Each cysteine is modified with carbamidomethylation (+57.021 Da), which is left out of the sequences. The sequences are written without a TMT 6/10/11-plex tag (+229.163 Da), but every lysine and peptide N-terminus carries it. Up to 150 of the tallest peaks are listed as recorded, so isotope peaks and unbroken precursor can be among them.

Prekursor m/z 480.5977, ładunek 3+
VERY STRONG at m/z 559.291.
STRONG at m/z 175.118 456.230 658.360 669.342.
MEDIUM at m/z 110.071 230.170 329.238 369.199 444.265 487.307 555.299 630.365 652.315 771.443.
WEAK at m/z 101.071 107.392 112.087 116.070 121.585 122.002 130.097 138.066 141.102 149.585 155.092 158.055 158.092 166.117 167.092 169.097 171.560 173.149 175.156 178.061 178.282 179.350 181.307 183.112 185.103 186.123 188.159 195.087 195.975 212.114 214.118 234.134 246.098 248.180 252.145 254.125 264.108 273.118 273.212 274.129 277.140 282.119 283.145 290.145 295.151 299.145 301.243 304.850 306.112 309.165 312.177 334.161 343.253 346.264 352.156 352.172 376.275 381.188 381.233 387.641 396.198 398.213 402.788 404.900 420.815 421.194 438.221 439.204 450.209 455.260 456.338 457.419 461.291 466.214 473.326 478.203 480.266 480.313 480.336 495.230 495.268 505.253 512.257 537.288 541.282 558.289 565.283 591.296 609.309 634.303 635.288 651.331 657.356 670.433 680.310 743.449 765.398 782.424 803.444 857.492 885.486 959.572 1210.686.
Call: VDDVLNVSGHR
Estimated probability: 99%
Modifications: only the fixed ones
Elemental formula: C58[13C]4H103N18[15N]O20
Theoretical neutral mass: 1438.7731 Da
Precursor error: -1.3 ppm
Intensity explained: 82%
Bonds covered: 10 of 10
Neutral mass: 1438.771 Da
Order taken from the database: none
Peak identities: 175.118 = y1, 312.177 = y2, 369.199 = y3, 185.103 = y3 2+, 456.230 = y4, 555.299 = y5, 669.342 = y6, 782.424 = y7, 329.238 = b1, 444.265 = b2, 559.291 = b3, 658.360 = b4, 771.443 = b5, 885.486 = b6, 158.092 = y1-NH3, 295.151 = y2-NH3, 352.172 = y3-NH3, 438.221 = y4-H2O, 439.204 = y4-NH3, 537.288 = y5-H2O, 651.331 = y6-H2O, 652.315 = y6-NH3, 765.398 = y7-NH3, 541.282 = b3-H2O, 301.243 = a1, 630.365 = a4, 743.449 = a5, 857.492 = a6, 167.092 = int. GH-CO, 186.123 = int. NV-CO, 195.087 = int. GH, 214.118 = int. NV, 264.108 = int. SGH-H2O, 282.119 = int. SGH, 381.188 = int. VSGH, 110.071 = immonium H, 112.087 = immonium R-NH3, 230.170 = intact tag

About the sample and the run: The peptides result from digestion with trypsin. These spectra were measured on Orbitrap Fusion Lumos.